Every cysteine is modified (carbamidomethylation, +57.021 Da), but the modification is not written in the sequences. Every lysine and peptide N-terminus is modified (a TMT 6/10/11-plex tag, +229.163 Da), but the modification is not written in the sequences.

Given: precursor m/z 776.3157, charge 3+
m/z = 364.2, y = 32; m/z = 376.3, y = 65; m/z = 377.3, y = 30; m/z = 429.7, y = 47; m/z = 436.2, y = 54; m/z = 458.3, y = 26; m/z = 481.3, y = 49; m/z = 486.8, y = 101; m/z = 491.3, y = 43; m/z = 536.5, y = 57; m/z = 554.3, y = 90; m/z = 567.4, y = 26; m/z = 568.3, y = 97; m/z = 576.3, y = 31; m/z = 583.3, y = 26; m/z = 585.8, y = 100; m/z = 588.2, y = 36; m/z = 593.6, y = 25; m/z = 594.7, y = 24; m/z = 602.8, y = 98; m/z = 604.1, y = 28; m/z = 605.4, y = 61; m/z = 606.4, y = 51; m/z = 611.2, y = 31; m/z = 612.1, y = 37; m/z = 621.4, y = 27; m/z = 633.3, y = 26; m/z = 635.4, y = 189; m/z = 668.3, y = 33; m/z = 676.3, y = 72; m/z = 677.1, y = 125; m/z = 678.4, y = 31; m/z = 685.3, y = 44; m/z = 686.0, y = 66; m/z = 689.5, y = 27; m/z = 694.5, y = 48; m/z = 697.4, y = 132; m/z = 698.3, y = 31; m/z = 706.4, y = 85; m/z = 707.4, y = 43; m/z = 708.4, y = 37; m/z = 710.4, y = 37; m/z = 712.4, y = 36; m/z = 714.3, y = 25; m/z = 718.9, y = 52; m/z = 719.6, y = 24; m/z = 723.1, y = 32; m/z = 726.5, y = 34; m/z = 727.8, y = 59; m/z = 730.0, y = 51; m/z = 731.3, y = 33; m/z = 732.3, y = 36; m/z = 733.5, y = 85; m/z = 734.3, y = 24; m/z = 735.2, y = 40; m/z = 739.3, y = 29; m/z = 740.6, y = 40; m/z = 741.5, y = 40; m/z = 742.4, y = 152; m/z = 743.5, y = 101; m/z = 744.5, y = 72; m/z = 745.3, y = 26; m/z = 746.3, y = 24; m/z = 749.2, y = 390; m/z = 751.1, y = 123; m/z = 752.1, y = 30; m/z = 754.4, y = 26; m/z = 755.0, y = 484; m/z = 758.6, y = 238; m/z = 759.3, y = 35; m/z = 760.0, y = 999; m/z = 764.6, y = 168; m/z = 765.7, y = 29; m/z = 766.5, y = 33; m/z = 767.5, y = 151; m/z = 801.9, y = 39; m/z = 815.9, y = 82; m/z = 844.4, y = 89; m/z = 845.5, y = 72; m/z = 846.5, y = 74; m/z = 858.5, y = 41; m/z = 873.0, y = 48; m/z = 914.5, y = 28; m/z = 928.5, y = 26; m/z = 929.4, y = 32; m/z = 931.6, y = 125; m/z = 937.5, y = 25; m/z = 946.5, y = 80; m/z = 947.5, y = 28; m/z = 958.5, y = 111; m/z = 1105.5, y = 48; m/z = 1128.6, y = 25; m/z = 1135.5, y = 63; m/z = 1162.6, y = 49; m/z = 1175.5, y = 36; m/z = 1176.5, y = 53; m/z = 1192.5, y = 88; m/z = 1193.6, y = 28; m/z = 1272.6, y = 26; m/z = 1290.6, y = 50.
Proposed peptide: GGHM[Oxidation]DDGGYSMNFNM[Dioxidation]SSSR (70%) or GGHM[Oxidation]DDGGYSM[Dioxidation]NFNMSSSR (10%)
Same sequence; the site is what is uncertain.
Annotation for the first candidate: 436.2 y4 | 1105.5 y9 | 1192.5 y10 | 481.3 b3 | 858.5 b6 | 486.8 b8^2+ | 1135.5 b9 | 568.3 b9^2+ | 677.1 b11^2+ | 946.5 b15^2+ | 602.8 b10-H2O^2+ | 1193.6 y10 13C

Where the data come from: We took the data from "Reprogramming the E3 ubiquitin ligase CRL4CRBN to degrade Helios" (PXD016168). In terms of species, the sample is from Homo sapiens. Experimental condition: run type: fraction series; strain: Jurkat; material: cells; health: T-cell acute lymphoblastic leukemia cell line; time: 4 hours; tmt channels: vehicle (DMSO) x3, ALV1 1 µM, ALV2 1 µM; fraction: 23. Digestion: trypsin. Measured on Orbitrap Fusion Lumos (CID). Fragment tolerance: 0.5 m/z.